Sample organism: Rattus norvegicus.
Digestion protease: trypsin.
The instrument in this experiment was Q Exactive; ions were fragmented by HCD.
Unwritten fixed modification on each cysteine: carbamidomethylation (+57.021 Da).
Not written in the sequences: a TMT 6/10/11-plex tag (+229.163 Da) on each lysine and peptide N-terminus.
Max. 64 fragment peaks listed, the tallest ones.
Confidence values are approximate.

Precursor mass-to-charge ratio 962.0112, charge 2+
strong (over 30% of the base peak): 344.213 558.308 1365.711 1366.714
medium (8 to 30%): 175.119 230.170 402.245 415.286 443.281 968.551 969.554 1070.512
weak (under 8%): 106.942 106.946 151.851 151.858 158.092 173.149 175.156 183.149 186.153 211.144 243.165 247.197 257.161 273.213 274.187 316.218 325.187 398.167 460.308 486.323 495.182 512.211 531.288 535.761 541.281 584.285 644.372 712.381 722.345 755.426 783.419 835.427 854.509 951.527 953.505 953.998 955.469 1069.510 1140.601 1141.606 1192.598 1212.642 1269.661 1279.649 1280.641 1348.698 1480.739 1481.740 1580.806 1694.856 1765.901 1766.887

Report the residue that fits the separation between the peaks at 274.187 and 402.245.
A residue mass of 128.059, that of glutamine (Q), matches the observed gap of 128.058.

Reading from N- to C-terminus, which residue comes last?
R, that is, arginine.

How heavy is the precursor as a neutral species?
It comes to 1922.008 Da, via (m/z − 1.00728) × 2.

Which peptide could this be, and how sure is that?
NVDPGAGDNPLIEQVR
Probability: 99%

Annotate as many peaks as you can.
158.09: y1-17
175.12: y1
183.15: internal-PL-28
211.14: internal-PL
230.17: cleaved tag
257.16: y2-17
274.19: y2
316.22: a1
325.19: internal-NPL
344.21: b1
398.17: internal-PGAGD
402.25: y3
415.29: a2
443.28: b2
512.21: internal-PGAGDN
531.29: y4
541.28: b3-17
558.31: b3
644.37: y5
712.38: b5
755.43: a6
783.42: b6
854.51: y7
951.53: y8-17
953.51: parent-17^2
954.00: parent-17^2 M+1
955.47: b8
968.55: y8
969.55: y8 M+1
1069.51: b9
1140.60: y10
1279.65: b11
1365.71: y13
1480.74: y14

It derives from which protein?
Elongator complex protein 5 (Elp5, B0BMU7), residues 151 to 166.

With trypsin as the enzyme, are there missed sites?
None present.